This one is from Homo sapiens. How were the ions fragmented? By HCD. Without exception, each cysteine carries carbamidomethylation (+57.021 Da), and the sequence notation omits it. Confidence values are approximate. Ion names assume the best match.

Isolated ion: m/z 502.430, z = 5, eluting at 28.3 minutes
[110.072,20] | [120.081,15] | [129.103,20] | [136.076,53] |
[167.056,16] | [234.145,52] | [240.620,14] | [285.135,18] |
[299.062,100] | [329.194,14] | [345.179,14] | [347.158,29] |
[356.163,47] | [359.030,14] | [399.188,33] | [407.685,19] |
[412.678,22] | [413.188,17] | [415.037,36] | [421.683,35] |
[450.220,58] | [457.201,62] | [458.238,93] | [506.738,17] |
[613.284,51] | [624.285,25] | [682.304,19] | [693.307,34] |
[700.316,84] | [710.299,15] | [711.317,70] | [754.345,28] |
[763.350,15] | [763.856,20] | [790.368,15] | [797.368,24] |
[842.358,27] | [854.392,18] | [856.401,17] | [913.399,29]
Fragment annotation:
110.072  immonium H
120.081  immonium F
129.103  y1-H2O
136.076  immonium Y
234.145  y2
240.620  b4++
285.135  FH internal
345.179  y3-H2O
347.158  b7-H2O++
356.163  b7++
399.188  y7++
412.678  b8-H2O++
421.683  b8++
450.220  y4
457.201  b9++
506.738  b10++
613.284  y5
624.285  b6
682.304  y6-H2O
693.307  b7-H2O
700.316  y6
711.317  b7
754.345  b14-H2O++
763.350  b14++
763.856  b14++ M+1
797.368  y7
842.358  b8
854.392  y8
913.399  b9
Potential peptides:
1) RHGESGSMAVFHQTQ(+0.98)GPSYSESK (uncertain)
2) RHGESGSMAVFHQ(+0.98)TQGPSYSESK (outside chance)
3) RHGESGSMAVFHQTQGPSYSESK isolated at M+1 (outside chance)
Source protein: Poliovirus receptor (PVR, P15151) | Position in protein: 68-90 | Observed mass: 2507.114 Da